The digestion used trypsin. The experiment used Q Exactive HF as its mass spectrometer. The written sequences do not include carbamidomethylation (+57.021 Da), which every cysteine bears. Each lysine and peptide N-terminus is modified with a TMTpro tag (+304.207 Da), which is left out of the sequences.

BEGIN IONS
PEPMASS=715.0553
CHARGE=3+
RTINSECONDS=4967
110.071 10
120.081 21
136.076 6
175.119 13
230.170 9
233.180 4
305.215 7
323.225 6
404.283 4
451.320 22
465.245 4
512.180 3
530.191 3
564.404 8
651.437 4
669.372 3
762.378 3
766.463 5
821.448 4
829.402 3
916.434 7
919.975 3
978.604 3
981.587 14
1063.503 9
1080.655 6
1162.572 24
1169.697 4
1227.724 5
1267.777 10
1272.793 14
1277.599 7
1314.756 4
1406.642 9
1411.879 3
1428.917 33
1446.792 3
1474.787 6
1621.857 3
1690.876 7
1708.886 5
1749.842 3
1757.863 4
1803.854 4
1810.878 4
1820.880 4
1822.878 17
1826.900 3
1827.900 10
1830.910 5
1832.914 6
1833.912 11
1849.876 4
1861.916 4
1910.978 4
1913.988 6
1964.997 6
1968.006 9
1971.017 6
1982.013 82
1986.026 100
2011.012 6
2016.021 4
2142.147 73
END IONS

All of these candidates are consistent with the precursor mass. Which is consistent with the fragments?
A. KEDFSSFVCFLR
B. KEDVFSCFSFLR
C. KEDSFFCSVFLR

Best fit: B

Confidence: 99%
Explained peaks:
175.119 y1
669.372 y5
829.402 y6
916.434 y7
1063.503 y8
1162.572 y9
1277.599 y10
1406.642 y11
981.587 b3
1080.655 b4
1227.724 b5
1314.756 b6
1474.787 b7
1621.857 b8
1708.886 b9
1690.876 b9-H2O
919.975 b10-NH3++
1446.792 a7
120.081 imm. F
305.215 cleaved tag